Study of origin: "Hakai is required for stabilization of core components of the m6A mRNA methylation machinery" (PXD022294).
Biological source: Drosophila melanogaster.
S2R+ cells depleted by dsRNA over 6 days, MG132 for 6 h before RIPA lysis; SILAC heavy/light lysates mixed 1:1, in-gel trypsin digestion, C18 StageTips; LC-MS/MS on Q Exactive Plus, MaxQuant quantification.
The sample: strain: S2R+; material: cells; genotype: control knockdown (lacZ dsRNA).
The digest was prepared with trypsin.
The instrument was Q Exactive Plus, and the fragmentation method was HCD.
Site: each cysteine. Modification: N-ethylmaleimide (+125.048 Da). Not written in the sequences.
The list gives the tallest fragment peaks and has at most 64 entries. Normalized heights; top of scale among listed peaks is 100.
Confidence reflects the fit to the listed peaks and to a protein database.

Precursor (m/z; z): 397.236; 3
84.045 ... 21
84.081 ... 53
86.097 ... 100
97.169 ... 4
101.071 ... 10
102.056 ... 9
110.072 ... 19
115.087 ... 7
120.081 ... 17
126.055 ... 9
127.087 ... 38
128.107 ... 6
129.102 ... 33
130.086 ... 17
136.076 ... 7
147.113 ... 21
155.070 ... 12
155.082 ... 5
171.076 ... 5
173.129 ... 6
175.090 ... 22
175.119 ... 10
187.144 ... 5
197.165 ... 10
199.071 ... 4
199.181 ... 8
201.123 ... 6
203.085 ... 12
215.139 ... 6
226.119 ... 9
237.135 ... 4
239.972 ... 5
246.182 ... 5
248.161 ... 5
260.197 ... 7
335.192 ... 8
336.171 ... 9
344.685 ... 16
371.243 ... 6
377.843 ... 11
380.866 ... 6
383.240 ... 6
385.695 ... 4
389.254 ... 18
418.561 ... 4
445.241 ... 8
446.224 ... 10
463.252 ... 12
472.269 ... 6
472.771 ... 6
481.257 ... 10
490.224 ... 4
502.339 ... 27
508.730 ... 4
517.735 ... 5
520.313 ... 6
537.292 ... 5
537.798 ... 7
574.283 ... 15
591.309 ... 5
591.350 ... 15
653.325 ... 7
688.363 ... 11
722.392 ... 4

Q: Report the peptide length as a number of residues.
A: The peptide has 10 residues.

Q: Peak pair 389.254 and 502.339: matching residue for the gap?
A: Taking the difference yields 113.085, in agreement with leucine or isoleucine (L/I), residue mass 113.084.

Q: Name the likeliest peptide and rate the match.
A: KFLLPQQSTK (prob. 99%)

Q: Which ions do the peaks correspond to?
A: 84.045 Q-NH3 immonium | 84.081 K-NH3 immonium | 86.097 L/I immonium | 101.071 Q immonium | 120.081 F immonium | 129.102 y1-H2O | 130.086 y1-NH3 | 147.113 y1 | 248.161 y2 | 335.192 y3 | 336.171 y6-NH3^2 | 344.685 y6^2 | 371.243 b3-H2O | 389.254 b3 | 445.241 y4-H2O | 446.224 y4-NH3 | 463.252 y4 | 502.339 b4 | 574.283 y5-NH3 | 591.309 y5 | 688.363 y6

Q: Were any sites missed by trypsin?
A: The sequence shows 1: after K1.

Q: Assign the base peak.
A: The m/z 86.097 peak is L/I immonium, meaning the immonium ion of leucine or isoleucine.

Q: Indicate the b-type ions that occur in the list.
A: b3 and b4.

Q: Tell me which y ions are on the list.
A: y1, y2, y3, y4, y5 and y6.